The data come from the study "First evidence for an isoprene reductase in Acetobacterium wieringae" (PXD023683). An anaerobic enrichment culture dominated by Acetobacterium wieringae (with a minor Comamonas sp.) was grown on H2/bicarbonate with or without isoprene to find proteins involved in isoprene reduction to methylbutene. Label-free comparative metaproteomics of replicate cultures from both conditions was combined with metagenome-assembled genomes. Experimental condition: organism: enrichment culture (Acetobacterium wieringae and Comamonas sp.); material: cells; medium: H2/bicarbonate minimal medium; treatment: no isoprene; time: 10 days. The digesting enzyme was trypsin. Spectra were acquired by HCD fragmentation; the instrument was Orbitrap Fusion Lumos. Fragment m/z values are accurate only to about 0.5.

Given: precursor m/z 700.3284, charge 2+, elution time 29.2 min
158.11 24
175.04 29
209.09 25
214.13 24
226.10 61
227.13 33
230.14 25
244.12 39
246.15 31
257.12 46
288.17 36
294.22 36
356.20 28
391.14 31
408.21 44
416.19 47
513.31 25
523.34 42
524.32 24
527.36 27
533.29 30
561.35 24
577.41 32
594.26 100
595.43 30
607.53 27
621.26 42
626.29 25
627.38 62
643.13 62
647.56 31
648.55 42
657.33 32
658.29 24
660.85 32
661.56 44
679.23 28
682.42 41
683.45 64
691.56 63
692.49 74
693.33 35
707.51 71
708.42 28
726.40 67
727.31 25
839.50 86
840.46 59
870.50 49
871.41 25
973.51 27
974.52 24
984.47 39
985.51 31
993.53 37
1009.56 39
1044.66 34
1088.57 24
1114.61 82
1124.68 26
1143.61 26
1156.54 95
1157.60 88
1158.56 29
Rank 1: DKGDNYIADNFK
Certainty: confident, 99%
Theoretical neutral mass: 1398.6416 Da | Error: +0.5 ppm | Bonds covered: 8 of 11 | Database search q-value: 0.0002
Peak assignments: y2 294.22; y3 408.21; y4 523.34; y5 594.26; y6 707.51; y7 870.50; y8 984.47; y10 1156.54; b2 244.12; b4 416.19; b2-18 226.10; b5-17 513.31; b10-18 1088.57; prec-18^2 691.56; y5 13C 595.43; y6 13C 708.42; y7 13C 871.41; y10 13C 1157.60